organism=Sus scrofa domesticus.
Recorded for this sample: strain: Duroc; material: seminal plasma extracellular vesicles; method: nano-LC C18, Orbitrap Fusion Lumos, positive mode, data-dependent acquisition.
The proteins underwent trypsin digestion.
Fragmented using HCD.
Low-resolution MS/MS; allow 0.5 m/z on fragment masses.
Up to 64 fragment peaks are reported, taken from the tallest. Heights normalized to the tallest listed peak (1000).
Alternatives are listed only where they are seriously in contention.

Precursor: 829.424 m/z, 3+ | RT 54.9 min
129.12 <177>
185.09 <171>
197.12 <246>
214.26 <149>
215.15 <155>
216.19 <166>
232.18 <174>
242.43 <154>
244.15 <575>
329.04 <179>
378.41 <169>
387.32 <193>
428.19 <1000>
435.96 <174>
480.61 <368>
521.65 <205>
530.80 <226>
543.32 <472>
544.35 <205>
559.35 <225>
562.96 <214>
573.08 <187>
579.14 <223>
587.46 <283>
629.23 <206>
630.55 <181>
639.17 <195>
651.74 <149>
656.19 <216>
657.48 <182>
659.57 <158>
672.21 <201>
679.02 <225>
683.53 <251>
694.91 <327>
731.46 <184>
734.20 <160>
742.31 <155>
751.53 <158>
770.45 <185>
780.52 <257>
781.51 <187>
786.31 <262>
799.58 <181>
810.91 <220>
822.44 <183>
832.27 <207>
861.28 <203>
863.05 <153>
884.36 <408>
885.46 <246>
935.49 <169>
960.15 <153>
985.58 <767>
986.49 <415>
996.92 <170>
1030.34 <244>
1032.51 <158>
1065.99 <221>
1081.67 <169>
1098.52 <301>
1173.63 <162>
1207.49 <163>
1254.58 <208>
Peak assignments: 232.18 y2 | 428.19 y4 | 543.32 y5 | 656.19 y6 | 770.45 y7 | 884.36 y8 | 985.58 y9 | 1098.52 y10 | 657.48 y12 2+ | 387.32 b7 2+ | 480.61 b9 2+ | 530.80 b10 2+ | 1173.63 b11 | 587.46 b11 2+ | 694.91 b13 2+ | 751.53 b14 2+ | 573.08 b16 3+ | 1030.34 b19 2+ | 742.31 b14-H2O 2+ | 544.35 y5 13C | 885.46 y8 13C | 986.49 y9 13C
Leading candidate: DARKAC(+57.02)ADATLSQITNNIDPVGR
Certainty: very high, 99%
Runners-up: none close
Mods: carbamidomethylation on C6; Theoretical neutral mass: 2485.2343 Da; Share of listed intensity explained: 45%; Bond coverage: 12 of 22; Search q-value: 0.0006; Protein's organism: Sus scrofa; Stretches of unproven order: D1-A7, D8-A9, S12-Q13, P20-V21, G22-R23